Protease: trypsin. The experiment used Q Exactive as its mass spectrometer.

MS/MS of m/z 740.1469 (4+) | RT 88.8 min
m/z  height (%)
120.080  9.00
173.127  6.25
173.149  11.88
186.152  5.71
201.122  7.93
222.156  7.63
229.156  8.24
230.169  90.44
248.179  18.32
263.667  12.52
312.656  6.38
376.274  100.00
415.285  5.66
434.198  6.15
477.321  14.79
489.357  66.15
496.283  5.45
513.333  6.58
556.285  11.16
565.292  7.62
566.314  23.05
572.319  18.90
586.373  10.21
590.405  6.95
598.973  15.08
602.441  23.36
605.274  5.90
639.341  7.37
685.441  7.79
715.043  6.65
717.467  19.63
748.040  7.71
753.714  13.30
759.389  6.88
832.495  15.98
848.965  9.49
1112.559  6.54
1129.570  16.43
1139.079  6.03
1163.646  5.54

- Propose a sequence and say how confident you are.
  (tmt)-ARS(ph)NENLDK(tmt)IDMSLDDIIK(tmt) (0.99)

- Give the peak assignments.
  internal SL-CO = 173.13, internal SL = 201.12, b2++ = 229.16, cleaved tag = 230.17, b3-H3PO4++ = 263.67, b3++ = 312.66, y1 = 376.27, b5++ = 434.20, y2 = 489.36, b8-H3PO4++ = 556.29, internal LDK(tmt) = 586.37, b11+++ = 598.97, y3 = 602.44, b8++ = 605.27, y4 = 717.47, y5 = 832.50, b11-H3PO4++ = 848.97, b16-H3PO4++ = 1129.57, y8 = 1163.65

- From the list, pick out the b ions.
  b2, b3, b5, b8 and b11.